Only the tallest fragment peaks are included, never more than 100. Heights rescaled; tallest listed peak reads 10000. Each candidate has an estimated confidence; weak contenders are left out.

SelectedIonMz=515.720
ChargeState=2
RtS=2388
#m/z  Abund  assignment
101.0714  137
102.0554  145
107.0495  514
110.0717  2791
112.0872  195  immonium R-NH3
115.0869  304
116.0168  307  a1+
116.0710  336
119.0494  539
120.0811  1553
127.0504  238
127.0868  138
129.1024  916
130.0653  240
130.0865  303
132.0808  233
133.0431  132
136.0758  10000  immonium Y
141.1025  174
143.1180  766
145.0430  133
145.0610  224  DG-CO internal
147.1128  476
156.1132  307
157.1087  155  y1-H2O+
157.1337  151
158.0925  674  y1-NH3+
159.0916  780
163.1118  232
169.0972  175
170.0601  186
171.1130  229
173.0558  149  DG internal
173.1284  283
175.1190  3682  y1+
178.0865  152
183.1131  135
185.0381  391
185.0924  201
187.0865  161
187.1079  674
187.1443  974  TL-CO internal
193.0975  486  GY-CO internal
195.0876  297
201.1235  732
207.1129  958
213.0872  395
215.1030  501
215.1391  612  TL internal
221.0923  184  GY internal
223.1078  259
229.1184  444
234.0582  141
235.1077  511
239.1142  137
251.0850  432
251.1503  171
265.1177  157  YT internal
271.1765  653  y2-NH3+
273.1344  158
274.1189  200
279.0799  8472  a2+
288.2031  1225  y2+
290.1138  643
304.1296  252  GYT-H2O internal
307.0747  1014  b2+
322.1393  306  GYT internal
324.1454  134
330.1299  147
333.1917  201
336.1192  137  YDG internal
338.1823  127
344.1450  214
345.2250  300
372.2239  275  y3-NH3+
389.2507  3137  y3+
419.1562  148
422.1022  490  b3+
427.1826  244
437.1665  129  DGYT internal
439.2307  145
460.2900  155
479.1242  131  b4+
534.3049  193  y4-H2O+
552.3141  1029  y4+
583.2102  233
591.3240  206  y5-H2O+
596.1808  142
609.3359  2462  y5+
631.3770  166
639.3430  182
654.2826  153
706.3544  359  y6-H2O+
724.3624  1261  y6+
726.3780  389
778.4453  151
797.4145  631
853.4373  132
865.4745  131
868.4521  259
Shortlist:
1. C[+39.9949]YDGYTLR, 0.75
2. something unlisted, 0.25
Neutral mass: 1029.425 Da

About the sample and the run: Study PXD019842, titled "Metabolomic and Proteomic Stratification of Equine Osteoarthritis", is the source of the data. The sample is from Equus caballus. Sample details: material: synovial fluid; extract: native (no depletion). Digestion protease: trypsin. Instrument for these spectra: Q Exactive.